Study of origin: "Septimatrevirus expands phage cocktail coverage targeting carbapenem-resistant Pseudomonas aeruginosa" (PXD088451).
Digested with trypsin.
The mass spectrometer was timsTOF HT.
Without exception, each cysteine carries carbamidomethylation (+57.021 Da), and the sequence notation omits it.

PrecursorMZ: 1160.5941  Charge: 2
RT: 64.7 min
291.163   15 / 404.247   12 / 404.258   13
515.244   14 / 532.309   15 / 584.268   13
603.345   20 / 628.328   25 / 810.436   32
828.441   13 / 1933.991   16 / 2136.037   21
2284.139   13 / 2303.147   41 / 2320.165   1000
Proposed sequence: LASDAGLSLSSASLDNSQAGAISGK
Estimated probability: 90%
Close rivals: none close
PTMs: none
Elemental formula: C95H162N28O39
Monoisotopic mass: 2319.1554 Da
Precursor error: +7.9 ppm
Matched intensity: 94%
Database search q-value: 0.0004
Precursor neutral mass: 2319.174 Da
Residues the ladder does not order: L1-A2, S3-D4, A5-G6, S8-L9, S10-Q18, G20-A21, S23-K25
Ion assignments: y3 at 291.16; y4 at 404.25; y6 at 532.31; y7 at 603.35; y21 at 1933.99; y23 at 2136.04; b6 at 515.24; b7 at 628.33; b9 at 828.44; b9-H2O at 810.44; parent at 2320.17